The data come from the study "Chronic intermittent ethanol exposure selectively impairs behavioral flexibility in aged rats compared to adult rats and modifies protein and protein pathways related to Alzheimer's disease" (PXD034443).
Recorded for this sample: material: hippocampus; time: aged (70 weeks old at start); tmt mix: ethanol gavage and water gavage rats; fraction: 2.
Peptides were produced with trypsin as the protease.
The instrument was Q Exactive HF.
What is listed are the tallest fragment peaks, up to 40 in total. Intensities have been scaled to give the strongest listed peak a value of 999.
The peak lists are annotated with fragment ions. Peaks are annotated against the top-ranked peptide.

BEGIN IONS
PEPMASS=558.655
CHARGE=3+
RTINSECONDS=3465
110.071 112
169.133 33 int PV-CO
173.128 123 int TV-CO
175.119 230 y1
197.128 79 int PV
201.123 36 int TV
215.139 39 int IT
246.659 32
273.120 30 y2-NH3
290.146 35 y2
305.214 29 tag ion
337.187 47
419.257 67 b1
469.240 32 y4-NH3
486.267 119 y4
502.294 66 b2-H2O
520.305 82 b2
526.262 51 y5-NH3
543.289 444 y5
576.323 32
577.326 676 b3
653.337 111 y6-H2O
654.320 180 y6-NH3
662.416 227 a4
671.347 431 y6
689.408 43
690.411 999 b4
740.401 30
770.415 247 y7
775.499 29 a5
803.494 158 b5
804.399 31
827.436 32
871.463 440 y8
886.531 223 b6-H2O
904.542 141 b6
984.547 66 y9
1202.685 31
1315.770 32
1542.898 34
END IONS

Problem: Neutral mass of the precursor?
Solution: By the relation M = (m/z − 1.00728) × 3, M is 1672.943 Da.

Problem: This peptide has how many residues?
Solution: Peptide length = 13 residues.

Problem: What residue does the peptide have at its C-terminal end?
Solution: R = arginine.

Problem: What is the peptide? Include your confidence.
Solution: [+304.2071]-NTGLITVQGPVDR (confident, 99%)

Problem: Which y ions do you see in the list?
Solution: y1, y2, y4, y5, y6, y7, y8 and y9.